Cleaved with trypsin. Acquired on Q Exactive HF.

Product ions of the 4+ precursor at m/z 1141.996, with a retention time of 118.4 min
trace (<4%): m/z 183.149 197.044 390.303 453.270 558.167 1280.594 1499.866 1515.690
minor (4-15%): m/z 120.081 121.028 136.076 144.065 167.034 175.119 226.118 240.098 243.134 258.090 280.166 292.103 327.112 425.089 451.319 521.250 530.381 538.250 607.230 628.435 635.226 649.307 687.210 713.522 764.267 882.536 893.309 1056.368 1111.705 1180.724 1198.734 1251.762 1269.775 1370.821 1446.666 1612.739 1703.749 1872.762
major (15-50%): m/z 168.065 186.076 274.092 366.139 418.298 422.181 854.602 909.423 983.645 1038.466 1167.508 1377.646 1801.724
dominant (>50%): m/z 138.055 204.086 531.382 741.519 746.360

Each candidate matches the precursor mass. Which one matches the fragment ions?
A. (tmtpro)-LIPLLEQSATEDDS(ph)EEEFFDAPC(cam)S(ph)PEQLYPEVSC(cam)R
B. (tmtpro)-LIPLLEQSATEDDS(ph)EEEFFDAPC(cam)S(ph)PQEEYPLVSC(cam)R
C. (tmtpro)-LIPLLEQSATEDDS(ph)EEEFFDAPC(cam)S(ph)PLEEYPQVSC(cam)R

Answer: C ((tmtpro)-LIPLLEQSATEDDS(ph)EEEFFDAPC(cam)S(ph)PLEEYPQVSC(cam)R).

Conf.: very high
Matched peaks:
mz,ion
120.081,imm(F)
136.076,imm(Y)
175.119,y1
226.118,int. PQ
243.134,int. LE
258.090,int. PC(cam)
390.303,a1
418.298,b1
422.181,y3
425.089,int. PC(cam)S(ph)
453.270,int. PLLE
521.250,y4
531.382,b2
628.435,b3
635.226,int. PC(cam)S(ph)PL
649.307,y5
713.522,a4
741.519,b4
746.360,y6
764.267,int. PC(cam)S(ph)PLE
854.602,b5
909.423,y7
983.645,b6
1038.466,y8
1111.705,b7
1167.508,y9
1180.724,b8-H2O
1198.734,b8
1251.762,b9-H2O
1269.775,b9
1280.594,y10
1370.821,b10
1377.646,y11
1446.666,y12-H3PO4
1499.866,b11
1703.749,y14-H3PO4
1801.724,y14
1872.762,y15